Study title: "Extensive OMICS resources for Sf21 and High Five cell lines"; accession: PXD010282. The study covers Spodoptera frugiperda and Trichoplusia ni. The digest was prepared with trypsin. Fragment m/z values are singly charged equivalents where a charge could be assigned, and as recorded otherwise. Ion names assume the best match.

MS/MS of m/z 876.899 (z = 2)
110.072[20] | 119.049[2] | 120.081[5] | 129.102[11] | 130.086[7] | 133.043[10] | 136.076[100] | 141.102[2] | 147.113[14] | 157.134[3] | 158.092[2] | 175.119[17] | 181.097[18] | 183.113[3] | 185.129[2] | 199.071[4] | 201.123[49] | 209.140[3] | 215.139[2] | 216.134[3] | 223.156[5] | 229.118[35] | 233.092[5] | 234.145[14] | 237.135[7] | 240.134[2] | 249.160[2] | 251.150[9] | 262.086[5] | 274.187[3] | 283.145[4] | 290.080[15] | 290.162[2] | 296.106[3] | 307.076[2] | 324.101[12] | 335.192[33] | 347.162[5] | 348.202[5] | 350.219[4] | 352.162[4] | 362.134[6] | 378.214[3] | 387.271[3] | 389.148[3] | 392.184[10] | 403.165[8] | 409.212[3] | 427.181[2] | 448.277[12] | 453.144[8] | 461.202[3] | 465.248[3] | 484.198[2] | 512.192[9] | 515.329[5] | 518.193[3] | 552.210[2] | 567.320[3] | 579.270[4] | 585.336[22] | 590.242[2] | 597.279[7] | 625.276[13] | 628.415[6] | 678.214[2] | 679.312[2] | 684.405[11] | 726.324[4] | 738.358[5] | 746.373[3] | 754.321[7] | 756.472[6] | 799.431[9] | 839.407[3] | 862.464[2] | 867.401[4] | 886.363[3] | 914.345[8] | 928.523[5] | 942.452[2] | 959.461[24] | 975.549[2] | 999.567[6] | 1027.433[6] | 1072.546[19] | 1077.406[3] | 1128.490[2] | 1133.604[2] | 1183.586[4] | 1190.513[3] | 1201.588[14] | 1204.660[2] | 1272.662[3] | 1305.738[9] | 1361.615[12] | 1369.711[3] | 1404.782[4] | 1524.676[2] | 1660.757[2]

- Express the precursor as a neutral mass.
  1751.783 Da. Working: subtract the proton mass 1.00728 from the m/z, then multiply by 2.

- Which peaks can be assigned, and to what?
  147.113: y1; 234.145: y2; 335.192: y3; 448.277: y4; 585.336: y5; 684.405: y6; 799.431: y7; 959.461: y8; 1072.546: y9; 1201.588: y10; 1361.615: y11; 1524.676: y12; 229.118: b2; 392.184: b3; 552.210: b4; 129.102: y1-H2O; 130.086: y1-NH3; 216.134: y2-H2O; 567.320: y5-H2O; 1183.586: y10-H2O; 201.123: a2; 209.140: VH-CO internal; 215.139: IT internal; 223.156: HI-CO internal; 237.135: VH internal; 251.150: HI internal; 262.086: C[Carbamidomethyl]E-CO internal; 290.080: C[Carbamidomethyl]E internal; 296.106: YC[Carbamidomethyl]-CO internal; 324.101: YC[Carbamidomethyl] internal; 350.219: VHI internal; 352.162: DVH internal; 389.148: LC[Carbamidomethyl]D internal; 403.165: C[Carbamidomethyl]EL internal; 453.144: YC[Carbamidomethyl]E internal; 465.248: DVHI internal; 512.192: C[Carbamidomethyl]DVH internal; 518.193: ELC[Carbamidomethyl]D internal; 110.072: imm. H; 133.043: imm. C(cam); 136.076: imm. Y

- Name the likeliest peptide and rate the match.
    DLYC[Carbamidomethyl]ELC[Carbamidomethyl]DVHITSK - 0.99

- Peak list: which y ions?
  y1, y2, y3, y4, y5, y6, y7, y8, y9, y10, y11 and y12.

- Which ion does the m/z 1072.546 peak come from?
  Ion: y9. m/z: 1072.546. Corresponds to the last 9 residues (LCDVHITSK), charge 1+.

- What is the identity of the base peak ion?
  m/z 136.076: imm. Y, the immonium ion of tyrosine.